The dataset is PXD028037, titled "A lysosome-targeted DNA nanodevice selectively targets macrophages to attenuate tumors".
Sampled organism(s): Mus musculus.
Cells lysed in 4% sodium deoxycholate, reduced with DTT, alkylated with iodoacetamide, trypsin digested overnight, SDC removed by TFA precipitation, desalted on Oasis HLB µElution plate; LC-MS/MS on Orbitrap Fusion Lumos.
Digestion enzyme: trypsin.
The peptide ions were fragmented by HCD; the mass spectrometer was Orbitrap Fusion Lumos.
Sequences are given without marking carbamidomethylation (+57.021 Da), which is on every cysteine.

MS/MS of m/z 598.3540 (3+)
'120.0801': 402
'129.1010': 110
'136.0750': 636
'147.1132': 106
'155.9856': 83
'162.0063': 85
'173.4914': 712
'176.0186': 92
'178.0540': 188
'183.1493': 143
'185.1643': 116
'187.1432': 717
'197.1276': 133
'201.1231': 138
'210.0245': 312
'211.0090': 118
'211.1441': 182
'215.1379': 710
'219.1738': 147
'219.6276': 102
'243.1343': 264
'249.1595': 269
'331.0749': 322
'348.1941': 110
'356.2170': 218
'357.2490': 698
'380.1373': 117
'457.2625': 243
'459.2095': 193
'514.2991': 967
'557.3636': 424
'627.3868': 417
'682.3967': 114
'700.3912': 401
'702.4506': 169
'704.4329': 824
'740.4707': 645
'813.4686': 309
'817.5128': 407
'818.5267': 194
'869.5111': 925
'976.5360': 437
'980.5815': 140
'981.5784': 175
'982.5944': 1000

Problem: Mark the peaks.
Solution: 147.11 is y1; 357.25 is y3; 557.36 is y5; 704.43 is y6; 817.51 is y7; 980.58 is y8; 700.39 is b6; 813.47 is b7; 976.54 is b8; 129.10 is y1-18; 348.19 is internal LFS; 459.21 is internal SLEE; 120.08 is imm(F); 136.08 is imm(Y)

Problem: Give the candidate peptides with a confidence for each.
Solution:
1. IKSLEEIYLFSLPIK, 0.99
Likely co-fragmented peptide: TLLELIPELR, 2+, precursor 598.87. Ions: 215.14 is b2; 457.26 is b4; 514.30 is y4; 869.51 is y7; 982.59 is y8